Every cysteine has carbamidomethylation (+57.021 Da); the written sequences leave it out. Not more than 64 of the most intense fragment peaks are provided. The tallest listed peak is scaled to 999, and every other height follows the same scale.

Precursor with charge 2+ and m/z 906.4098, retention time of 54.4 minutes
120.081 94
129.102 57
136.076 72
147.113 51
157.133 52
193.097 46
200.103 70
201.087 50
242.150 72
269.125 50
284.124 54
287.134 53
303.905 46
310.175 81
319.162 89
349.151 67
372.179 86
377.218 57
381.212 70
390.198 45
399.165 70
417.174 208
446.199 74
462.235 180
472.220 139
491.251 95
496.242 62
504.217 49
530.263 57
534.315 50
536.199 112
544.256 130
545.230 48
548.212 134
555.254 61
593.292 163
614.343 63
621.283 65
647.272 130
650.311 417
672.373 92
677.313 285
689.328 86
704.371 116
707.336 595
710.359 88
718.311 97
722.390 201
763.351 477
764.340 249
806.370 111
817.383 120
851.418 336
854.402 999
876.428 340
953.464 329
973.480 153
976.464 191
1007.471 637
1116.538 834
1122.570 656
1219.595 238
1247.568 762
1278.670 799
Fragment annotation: 147.11: y1, 310.18: y2, 381.21: y3, 496.24: y4, 593.29: y5, 650.31: y6, 707.34: y7, 854.40: y8, 953.46: y9, 1116.54: y10, 1247.57: y11, 763.35: y13^2+, 200.10: b2, 287.13: b3, 129.10: y1-18, 689.33: y7-18, 269.13: b3-18, 417.17: b4-17, 548.21: b5-17, 284.12: int(PDA), 120.08: immonium F, 136.08: immonium Y
Rank 1: QASFMMYVFGGPDAYK
Estimated probability: 99%
Modifications: none
Formula: C84H118N18O23S2
Precursor mass error: -0.5 ppm
Precursor neutral mass: 1810.805 Da
Residues the ladder does not order: Q1-A2, F4-M5
Looks chimeric with: AIGYQGVGTIEFLWEK [z=2] - 242.15: b3, 462.24: y3, 722.39: y5, 1278.67: y11

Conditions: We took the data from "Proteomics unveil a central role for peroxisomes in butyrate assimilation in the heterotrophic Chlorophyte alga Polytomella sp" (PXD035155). Sample origin: Polytomella sp. SAG 198.80. Experimental condition: strain: SAG 198.80; material: cells; medium: HBP medium with butyrate (1 gC/L); time: exponential growth phase. Proteolytic enzyme: trypsin. What were the spectra measured on? Q Exactive HF.